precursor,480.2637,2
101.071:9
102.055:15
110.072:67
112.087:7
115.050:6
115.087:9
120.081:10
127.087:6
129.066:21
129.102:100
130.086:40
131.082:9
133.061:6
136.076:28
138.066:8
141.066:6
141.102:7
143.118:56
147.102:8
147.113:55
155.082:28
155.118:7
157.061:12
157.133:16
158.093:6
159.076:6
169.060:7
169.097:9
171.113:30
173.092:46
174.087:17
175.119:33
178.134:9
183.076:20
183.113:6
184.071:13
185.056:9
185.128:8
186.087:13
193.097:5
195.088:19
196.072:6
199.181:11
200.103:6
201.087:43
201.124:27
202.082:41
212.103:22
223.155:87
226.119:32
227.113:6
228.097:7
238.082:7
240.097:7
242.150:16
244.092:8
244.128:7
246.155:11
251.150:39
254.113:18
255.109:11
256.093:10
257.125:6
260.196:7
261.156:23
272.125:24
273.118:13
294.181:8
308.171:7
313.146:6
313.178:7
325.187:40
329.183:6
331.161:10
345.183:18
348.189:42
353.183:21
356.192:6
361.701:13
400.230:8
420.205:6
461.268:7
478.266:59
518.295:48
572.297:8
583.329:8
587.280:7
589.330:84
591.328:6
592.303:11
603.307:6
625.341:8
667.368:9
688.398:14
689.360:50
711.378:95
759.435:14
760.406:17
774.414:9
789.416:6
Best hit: EAAVAGLSNK, very high
Modifications: none
Explained intensity: 34%
Cleavages seen: 8 of 9
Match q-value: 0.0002
Ion assignments:
  102.055 a1
  129.102 y1-H2O
  130.086 y1-NH3
  147.113 y1
  173.092 a2
  183.076 b2-H2O
  201.087 b2
  242.150 int. AAV
  244.128 a3
  254.113 b3-H2O
  261.156 y2
  272.125 b3
  329.183 int. AGLS
  331.161 y3-NH3
  348.189 y3
  353.183 b4-H2O
  461.268 y4
  518.295 y5
  572.297 y6-NH3
  589.330 y6
  688.398 y7
  759.435 y8

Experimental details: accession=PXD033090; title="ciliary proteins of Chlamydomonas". Source organism: Chlamydomonas reinhardtii. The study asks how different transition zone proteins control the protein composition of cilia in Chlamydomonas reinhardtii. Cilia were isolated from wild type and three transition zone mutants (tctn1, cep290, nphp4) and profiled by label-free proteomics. Sample conditions: strain: 21gr (CC-1690, mt+); genotype: wild type; material: cilia. The protease used was trypsin. Spectra were recorded on Q Exactive HF using HCD fragmentation.